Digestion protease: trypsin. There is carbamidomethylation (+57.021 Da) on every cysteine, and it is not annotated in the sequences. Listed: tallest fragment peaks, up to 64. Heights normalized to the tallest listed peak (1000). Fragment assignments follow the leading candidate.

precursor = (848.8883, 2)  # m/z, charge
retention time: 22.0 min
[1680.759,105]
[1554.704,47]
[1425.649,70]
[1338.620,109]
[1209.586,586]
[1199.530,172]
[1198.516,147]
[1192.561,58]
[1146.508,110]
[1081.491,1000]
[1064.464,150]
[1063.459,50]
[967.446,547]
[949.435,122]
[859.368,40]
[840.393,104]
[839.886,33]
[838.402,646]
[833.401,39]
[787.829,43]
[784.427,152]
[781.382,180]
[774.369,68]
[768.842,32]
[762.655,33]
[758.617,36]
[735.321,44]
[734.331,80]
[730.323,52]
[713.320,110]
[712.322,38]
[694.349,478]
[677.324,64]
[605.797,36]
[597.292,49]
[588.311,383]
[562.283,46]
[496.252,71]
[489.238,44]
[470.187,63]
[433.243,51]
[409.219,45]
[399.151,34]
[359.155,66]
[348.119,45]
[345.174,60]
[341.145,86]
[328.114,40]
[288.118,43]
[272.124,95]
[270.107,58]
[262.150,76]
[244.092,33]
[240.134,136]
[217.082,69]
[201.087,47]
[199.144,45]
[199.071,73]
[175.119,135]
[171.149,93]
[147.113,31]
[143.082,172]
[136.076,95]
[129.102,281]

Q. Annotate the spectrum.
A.
y1+ +R 175.119
y2+ +S 262.150
y3+ +F 409.219
y4+ +S 496.252
y5+ +T 597.292
y6+ +P 694.349
y7+ +S 781.382
y8+ +G 838.402
y9+ +E 967.446
y10+ +N 1081.491
y11+ +K 1209.586
y12+ +E 1338.620
y13+ +S 1425.649
y13++ 713.320
y14+ +E 1554.704
b2+ +AA 143.082
b3+ +E 272.124
b4+ +S 359.155
b7+ +EKN 730.323
b8+ +E 859.368
y6-NH3+ 677.324
y9-H2O+ 949.435
y10-NH3+ 1064.464
y11-NH3+ 1192.561
y14-H2O++ 768.842
b4-H2O+ 341.145
b5-H2O+ 470.187
b7-H2O+ 712.322
precursor-H2O++ 839.886
precursor-NH3++ 840.393
internal-ES-H2O 199.071
internal-AE 201.087
internal-ES 217.082
internal-NE 244.092
internal-AES-H2O 270.107
internal-AES 288.118
internal-SEK 345.174

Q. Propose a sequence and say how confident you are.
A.
- AAESEKNEGSPTSFSR [0.99]